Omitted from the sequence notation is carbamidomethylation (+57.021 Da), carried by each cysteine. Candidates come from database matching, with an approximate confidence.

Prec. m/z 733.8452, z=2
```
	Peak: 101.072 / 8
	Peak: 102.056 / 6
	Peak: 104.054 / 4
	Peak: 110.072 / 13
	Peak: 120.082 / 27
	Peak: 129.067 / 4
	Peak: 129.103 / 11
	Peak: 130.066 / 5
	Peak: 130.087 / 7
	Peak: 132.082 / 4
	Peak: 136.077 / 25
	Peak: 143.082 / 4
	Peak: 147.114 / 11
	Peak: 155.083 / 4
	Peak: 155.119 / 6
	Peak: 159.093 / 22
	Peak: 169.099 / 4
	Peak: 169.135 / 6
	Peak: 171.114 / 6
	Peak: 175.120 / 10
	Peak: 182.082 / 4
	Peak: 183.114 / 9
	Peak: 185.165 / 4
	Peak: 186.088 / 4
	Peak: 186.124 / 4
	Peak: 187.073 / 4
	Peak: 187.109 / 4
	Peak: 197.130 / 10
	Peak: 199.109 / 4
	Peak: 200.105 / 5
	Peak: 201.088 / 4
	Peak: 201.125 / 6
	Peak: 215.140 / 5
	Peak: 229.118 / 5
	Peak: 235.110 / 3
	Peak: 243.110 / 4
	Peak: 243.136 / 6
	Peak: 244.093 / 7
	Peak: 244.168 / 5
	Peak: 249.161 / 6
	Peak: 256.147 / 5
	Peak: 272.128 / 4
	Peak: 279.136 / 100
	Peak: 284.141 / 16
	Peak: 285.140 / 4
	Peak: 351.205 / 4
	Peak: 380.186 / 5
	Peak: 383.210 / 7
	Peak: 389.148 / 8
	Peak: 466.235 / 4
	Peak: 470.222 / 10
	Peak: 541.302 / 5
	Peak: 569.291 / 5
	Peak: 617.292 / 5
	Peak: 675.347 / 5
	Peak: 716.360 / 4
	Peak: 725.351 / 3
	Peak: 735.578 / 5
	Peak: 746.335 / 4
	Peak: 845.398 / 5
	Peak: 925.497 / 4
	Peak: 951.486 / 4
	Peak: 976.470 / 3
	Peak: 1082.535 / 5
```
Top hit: VPWWFEGGQTPY
Chance of being right: 99%
Close rivals: -
Calculated monoisotopic mass: 1465.6667 Da
Intensity explained: 59%
Bond coverage: 8 of 11
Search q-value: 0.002
Species: Candida albicans
Observed mass: 1465.676 Da
Cleavage: one end was not made by the enzyme
Fragment annotation: imm(Q) 101.072, imm(E) 102.056, imm(F) 120.082, imm(Y) 136.077, imm(W) 159.093, a2+ 169.135, int(TP-CO) 171.114, y1+ 182.082, int(GQ) 186.088, int(EG) 187.073, b2+ 197.130, int(TP) 199.109, int(GGQ) 243.110, int(EGG) 244.093, int(PW-CO) 256.147, y2+ 279.136, int(PW) 284.141, y3+ 380.186, b3+ 383.210, int(PWW) 470.222, b4+ 569.291, int(PWWF) 617.292, b5+ 716.360, int(PWWFE) 746.335, b6+ 845.398

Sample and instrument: Species of origin: Candida albicans. Sample conditions: material: isolated mitochondria; extract: FASP trypsin digest. Cleavage enzyme: trypsin. Fragmentation was carried out by HCD, with LTQ Orbitrap Elite as the instrument.